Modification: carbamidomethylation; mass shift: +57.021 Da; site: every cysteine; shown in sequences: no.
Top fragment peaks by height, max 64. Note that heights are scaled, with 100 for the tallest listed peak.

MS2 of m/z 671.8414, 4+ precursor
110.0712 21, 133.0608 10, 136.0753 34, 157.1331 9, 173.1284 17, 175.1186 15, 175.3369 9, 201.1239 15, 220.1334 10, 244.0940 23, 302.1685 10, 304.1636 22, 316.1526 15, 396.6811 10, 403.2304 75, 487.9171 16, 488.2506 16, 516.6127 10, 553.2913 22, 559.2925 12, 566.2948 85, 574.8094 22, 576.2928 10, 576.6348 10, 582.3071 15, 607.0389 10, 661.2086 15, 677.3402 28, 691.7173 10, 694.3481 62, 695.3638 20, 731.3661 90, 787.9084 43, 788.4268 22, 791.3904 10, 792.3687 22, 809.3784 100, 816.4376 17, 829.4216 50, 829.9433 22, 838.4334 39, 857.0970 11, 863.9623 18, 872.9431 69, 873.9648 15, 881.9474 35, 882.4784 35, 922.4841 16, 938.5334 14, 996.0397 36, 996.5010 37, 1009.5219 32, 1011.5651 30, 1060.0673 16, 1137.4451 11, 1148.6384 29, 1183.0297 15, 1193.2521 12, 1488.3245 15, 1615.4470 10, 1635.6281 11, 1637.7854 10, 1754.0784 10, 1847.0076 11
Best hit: [+42.0106]-LLRFQSSHHPTDITSLDQYVER, very high
Theoretical neutral mass: 2683.3354 Da
Bonds covered: 11 of 21
Source protein: Endoplasmin (HSP90B1, P14625)
Residues: 509-530
Identified fragments: 175.1186 is y1 | 304.1636 is y2 | 403.2304 is y3 | 566.2948 is y4 | 694.3481 is y5 | 809.3784 is y6 | 574.8094 is b9 2+ | 731.3661 is b12 2+ | 487.9171 is b12 3+ | 787.9084 is b13 2+ | 838.4334 is b14 2+ | 559.2925 is b14 3+ | 881.9474 is b15 2+ | 396.6811 is y6-NH3 2+ | 829.4216 is b14-H2O 2+ | 872.9431 is b15-H2O 2+ | 173.1284 is internal-SL-CO | 201.1239 is internal-SL | 244.0940 is internal-DQ | 316.1526 is internal-SLD | 110.0712 is imm H | 136.0753 is imm Y | 488.2506 is b12 3+ 13C

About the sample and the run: The sample comes from Homo sapiens. Enzyme used for proteolysis: trypsin. Frag. method: HCD.